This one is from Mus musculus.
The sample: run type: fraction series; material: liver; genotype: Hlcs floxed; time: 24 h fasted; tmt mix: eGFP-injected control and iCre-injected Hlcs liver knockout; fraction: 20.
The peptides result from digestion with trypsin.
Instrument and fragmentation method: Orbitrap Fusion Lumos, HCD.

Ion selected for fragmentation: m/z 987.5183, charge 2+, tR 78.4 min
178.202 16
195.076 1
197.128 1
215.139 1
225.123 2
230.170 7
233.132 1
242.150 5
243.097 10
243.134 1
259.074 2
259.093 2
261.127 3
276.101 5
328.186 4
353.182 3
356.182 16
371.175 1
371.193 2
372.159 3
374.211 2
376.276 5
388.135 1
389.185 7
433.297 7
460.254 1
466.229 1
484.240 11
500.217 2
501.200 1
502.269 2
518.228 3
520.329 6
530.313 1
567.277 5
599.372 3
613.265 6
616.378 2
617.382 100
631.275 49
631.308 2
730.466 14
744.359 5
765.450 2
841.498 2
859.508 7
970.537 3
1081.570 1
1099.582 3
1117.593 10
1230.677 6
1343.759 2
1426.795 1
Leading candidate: (+42.01)-AELQM(+15.99)LLEEEIPSGK(+229.16) - 99%
Formula: C83[13C]4H145N18[15N]O30S; Calculated mass: 1973.0230 Da; Bonds covered: 12 of 14; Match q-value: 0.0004; Measured neutral mass: 1973.022 Da; Order taken from the database: A1-E2
Fragment annotation: {"617.382": "y4", "631.275": "b5", "356.182": "b3", "730.466": "y5", "484.240": "b4", "243.097": "b2", "1117.593": "y8", "433.297": "y2", "389.185": "LQM(+15.99) internal", "859.508": "y6", "230.170": "tag ion", "1230.677": "y9", "613.265": "b5-H2O", "520.329": "y3", "276.101": "QM(+15.99) internal", "744.359": "b6", "376.276": "y1", "242.150": "LQ internal", "567.277": "b5-CH4SO", "328.186": "a3", "599.372": "y4-H2O", "1099.582": "y8-H2O", "261.127": "M(+15.99)L internal", "353.182": "ELQ-H2O internal", "518.228": "ELQM(+15.99) internal", "970.537": "y7-H2O", "1343.759": "y10", "374.211": "M(+15.99)LL internal", "502.269": "LQM(+15.99)L internal", "841.498": "y6-H2O", "371.193": "ELQ internal", "259.093": "EE internal", "225.123": "EL-H2O internal", "1426.795": "y11-CH4SO", "466.229": "b4-H2O", "233.132": "M(+15.99)L-CO internal", "243.134": "EL internal", "388.135": "EEE internal", "215.139": "EL-CO internal"}